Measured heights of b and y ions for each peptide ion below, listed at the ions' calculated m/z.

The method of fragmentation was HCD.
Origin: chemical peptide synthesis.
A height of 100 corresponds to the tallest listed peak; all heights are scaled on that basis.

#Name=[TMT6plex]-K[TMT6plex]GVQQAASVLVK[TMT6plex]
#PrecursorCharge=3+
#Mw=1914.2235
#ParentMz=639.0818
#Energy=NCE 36
294.218,4 b1++
294.718,1 y3++
322.728,6 b2++
372.263,21 b3++
376.276,68 y1
423.287,1 y6++
436.292,46 b4++
475.344,66 y2
500.321,97 b5++
522.834,2 y8++
535.840,98 b6++
571.358,88 b7++
587.428,9 b1
588.428,78 y3
614.874,100 b8++
644.450,5 b2
664.409,40 b9++
664.909,20 y11++
687.497,28 y4
720.951,32 b10++
743.518,10 b3
770.485,9 b11++
774.529,52 y5
845.566,42 y6
871.577,18 b4
916.603,23 y7
999.635,7 b5
1044.661,9 y8
1070.672,6 b6
1141.709,6 b7
1172.720,8 y9
1228.741,7 b8
1327.810,5 b9
1328.810,6 y11
1440.894,4 b10
1539.962,2 b11

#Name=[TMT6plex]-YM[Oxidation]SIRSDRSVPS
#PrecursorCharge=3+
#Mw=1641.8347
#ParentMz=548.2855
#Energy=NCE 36
203.103,100 y2
508.778,20 y9++
545.304,20 y5
549.776,10 b7++
747.363,10 y7

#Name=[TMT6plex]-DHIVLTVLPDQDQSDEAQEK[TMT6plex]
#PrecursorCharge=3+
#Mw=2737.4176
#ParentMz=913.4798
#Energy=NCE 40
241.632,5 b2++
298.174,37 b3++
345.197,25 b1
347.708,38 b4++
376.276,51 y1
404.250,8 b5++
454.774,2 b6++
482.256,100 b2
505.318,20 y2
595.340,74 b3
633.377,14 y3
694.409,49 b4
704.414,17 y4
807.493,22 b5
833.457,10 y5
908.540,8 b6
948.484,9 y6
1007.609,5 b7
1035.516,10 y7
1278.601,4 y9
1618.739,2 y12

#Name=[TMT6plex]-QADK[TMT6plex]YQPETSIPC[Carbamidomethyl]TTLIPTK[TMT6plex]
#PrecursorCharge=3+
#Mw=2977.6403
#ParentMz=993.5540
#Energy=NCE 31
287.692,1 y3++
358.229,2 b1
376.276,6 y1
429.266,2 b2
451.279,1 b4++
477.323,2 y2
532.811,2 b5++
544.293,8 b3
574.376,100 y3
596.840,22 b6++
630.365,10 y9++
645.366,1 b7++
687.460,19 y4
709.888,13 b8++
760.411,13 b9++
800.544,7 y5
803.927,56 b10++
845.468,1 y13++
860.470,74 b11++
893.995,1 y14++
901.592,8 y6
908.996,2 b12++
989.011,4 b13++
1002.640,5 y7
1039.556,3 y16++
1064.614,3 b5
1090.059,8 b15++
1146.601,11 b16++
1162.670,3 y8
1192.673,13 b6
1203.143,14 b17++
1218.185,3 y17++
1259.723,64 y9
1311.217,1 y19++
1372.807,1 y10
1418.768,2 b8
1459.839,2 y11
1519.816,1 b9
1606.848,4 b10
1719.932,13 b11
1786.982,1 y14

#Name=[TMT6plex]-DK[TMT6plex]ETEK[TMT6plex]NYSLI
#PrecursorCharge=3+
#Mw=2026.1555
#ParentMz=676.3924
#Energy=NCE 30
132.102,25 y1
245.186,33 y2
345.197,83 b1
351.731,42 b2++
416.252,100 b3++
466.776,33 b4++
531.298,67 b5++
709.927,42 b6++
766.948,50 b7++
841.990,92 y10++
848.480,50 b8++
891.996,83 b9++
948.538,25 b10++
966.582,25 y6
1095.625,8 y7
1196.672,17 y8

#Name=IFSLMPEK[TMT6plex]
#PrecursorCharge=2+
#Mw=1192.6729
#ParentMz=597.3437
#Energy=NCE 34
261.160,10 b2
348.192,15 b3
367.209,3 y4++
376.276,11 y1
461.276,3 b4
505.318,3 y2
602.371,100 y3
733.412,16 y4
846.496,3 y5
933.528,8 y6

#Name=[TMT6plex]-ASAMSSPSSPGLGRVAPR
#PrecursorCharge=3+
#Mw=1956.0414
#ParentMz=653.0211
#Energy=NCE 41
172.108,2 y3++
175.119,48 y1
272.172,26 y2
301.207,37 b1
328.204,5 y6++
343.209,21 y3
384.746,4 y7++
388.239,37 b2
442.277,24 y4
459.276,100 b3
461.783,39 y9++
505.299,12 y10++
548.815,2 y11++
590.317,69 b4
597.341,36 y12++
640.857,14 y13++
655.400,5 y6
677.349,71 b5
684.373,16 y14++
749.893,15 y15++
758.393,11 b14++
764.381,78 b6
785.412,10 y16++
807.927,5 b15++
828.928,26 y17++
843.446,4 b16++
891.972,12 b17++
922.558,19 y9
948.466,9 b8
1009.590,3 y10
1035.498,8 b9
1096.622,5 y11
1193.675,9 y12
1280.707,2 y13
1367.739,2 y14